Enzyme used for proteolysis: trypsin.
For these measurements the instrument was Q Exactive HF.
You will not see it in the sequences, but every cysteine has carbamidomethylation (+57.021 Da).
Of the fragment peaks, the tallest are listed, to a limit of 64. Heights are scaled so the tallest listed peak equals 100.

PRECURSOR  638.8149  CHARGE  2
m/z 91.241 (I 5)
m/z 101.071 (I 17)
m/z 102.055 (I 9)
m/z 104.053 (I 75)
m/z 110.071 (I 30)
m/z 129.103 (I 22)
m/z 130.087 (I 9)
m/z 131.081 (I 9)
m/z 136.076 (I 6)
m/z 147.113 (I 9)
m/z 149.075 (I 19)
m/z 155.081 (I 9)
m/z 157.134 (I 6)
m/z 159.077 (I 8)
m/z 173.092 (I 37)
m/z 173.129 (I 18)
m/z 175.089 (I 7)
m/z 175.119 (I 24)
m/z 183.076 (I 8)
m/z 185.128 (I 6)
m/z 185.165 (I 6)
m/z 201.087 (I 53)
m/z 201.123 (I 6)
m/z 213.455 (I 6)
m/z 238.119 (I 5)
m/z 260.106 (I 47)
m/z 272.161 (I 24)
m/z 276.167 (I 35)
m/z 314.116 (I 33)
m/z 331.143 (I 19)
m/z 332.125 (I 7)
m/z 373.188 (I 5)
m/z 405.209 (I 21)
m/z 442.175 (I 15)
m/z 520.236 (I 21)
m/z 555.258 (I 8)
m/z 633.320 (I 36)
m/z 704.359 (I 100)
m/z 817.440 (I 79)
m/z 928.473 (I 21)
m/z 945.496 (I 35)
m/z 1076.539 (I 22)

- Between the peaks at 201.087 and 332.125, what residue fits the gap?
  The step is 131.038; methionine (M) has residue mass 131.040 and matches it.

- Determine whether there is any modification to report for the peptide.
  None.

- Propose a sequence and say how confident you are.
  {"EAMQLALDETR": "very strong"}

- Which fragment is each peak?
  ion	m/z
y6	704.36
y7	817.44
imm(M)	104.05
b2	201.09
internal MQ	260.11
a2	173.09
y5	633.32
y8	945.50
y2	276.17
b3-H2O	314.12
y1	175.12
y9	1076.54
y8-NH3	928.47
y3	405.21
y4	520.24
internal AMQ	331.14
imm(Q)	101.07
b4-H2O	442.18
a1	102.06
b2-H2O	183.08
b5-H2O	555.26
b3	332.13
internal LA-CO	157.13
internal LA	185.13
internal MQL	373.19

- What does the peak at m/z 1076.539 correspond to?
  m/z 1076.539 is assigned as y9, that is, the last 9 residues (MQLALDETR), charge 1+.

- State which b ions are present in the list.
  b2 and b3.